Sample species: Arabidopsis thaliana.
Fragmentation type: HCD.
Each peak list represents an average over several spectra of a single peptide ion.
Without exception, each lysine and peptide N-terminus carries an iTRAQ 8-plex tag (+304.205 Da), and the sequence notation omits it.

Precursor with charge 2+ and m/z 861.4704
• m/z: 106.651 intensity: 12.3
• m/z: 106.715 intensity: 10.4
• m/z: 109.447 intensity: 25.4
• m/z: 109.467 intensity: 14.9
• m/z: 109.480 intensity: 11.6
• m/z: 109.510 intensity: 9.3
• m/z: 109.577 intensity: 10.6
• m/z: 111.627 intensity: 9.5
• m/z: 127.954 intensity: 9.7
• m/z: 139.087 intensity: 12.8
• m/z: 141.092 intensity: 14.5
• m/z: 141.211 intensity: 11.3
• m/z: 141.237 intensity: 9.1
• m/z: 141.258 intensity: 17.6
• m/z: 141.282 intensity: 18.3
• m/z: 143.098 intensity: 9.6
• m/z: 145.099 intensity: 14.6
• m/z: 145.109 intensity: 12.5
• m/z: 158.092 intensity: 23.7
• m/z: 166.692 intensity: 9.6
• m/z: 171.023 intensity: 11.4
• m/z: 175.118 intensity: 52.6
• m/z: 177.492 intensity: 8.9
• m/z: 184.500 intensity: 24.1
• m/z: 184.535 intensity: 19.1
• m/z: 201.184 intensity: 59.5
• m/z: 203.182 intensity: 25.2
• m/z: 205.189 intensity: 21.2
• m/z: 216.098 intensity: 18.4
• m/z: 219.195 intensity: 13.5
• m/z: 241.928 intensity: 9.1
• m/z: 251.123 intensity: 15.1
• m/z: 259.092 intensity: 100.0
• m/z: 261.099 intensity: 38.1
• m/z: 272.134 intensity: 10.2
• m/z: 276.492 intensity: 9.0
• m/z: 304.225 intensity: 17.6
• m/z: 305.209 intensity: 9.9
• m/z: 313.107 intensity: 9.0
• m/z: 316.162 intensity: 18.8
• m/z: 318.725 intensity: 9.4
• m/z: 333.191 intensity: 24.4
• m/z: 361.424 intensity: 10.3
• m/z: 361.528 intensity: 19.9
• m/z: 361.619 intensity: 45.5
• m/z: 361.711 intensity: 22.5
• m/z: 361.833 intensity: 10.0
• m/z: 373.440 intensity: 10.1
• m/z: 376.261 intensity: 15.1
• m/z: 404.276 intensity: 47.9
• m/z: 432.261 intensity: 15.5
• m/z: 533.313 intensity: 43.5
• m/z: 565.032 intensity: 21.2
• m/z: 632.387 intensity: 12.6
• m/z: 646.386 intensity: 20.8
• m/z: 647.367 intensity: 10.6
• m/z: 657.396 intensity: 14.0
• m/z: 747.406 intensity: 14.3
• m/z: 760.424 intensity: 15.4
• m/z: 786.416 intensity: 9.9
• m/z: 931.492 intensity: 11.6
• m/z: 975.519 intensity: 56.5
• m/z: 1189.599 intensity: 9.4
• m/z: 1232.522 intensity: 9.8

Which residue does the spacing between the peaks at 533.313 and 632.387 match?
Subtraction gives 99.074, which matches the residue mass of valine (V) (99.068).

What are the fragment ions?
975.519 y9
175.118 y1
404.276 b1
533.313 b2
333.191 y3
158.092 y1-NH3
646.386 y6
316.162 y3-NH3
432.261 y4
760.424 y7
747.406 b4
632.387 b3
305.209 cleaved tag
1189.599 b8

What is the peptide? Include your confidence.
#1 VEVDNTNLTVTGR | 0.99

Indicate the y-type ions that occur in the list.
y1, y3, y4, y6, y7 and y9.

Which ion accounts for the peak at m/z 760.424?
That's y7 at m/z 760.424, in other words the last 7 residues (NLTVTGR), charge 1+.